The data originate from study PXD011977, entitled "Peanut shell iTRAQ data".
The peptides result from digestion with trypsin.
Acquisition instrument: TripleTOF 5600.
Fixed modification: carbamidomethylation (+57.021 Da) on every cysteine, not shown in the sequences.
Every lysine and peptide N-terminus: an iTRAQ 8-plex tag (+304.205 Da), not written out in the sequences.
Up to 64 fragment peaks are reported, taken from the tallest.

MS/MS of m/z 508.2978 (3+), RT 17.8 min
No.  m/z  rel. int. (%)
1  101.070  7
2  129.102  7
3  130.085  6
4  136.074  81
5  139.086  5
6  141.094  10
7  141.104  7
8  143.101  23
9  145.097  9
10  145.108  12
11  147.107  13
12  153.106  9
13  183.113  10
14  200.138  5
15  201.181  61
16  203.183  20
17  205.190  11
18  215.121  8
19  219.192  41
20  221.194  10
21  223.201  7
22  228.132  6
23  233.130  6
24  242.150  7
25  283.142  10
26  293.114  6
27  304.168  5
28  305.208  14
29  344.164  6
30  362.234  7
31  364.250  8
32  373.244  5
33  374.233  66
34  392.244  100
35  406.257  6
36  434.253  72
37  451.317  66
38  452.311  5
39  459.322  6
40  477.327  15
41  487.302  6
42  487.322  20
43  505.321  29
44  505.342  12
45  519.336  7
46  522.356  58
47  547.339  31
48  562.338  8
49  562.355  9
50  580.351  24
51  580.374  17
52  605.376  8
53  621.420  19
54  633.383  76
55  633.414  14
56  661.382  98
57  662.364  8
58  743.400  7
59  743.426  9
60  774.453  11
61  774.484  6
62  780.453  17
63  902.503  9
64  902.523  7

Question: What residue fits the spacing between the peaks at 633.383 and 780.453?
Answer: The observed gap, 147.070, agrees with the residue mass of phenylalanine (F), 147.068.

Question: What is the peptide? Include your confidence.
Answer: SIQFYEK
Confidence: firm

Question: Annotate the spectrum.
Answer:
* 101.070 = imm(Q)
* 136.074 = imm(Y)
* 364.250 = a1
* 392.244 = b1
* 451.317 = y1
* 477.327 = a2
* 487.322 = b2-H2O
* 505.321 = b2
* 562.355 = y2-H2O
* 580.351 = y2
* 633.383 = b3
* 743.426 = y3
* 780.453 = b4

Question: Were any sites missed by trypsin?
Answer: Count: 0.

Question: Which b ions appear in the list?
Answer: b1, b2, b3 and b4.

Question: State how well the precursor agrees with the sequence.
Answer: Theory gives m/z 508.2957; the error is then +4.1 ppm.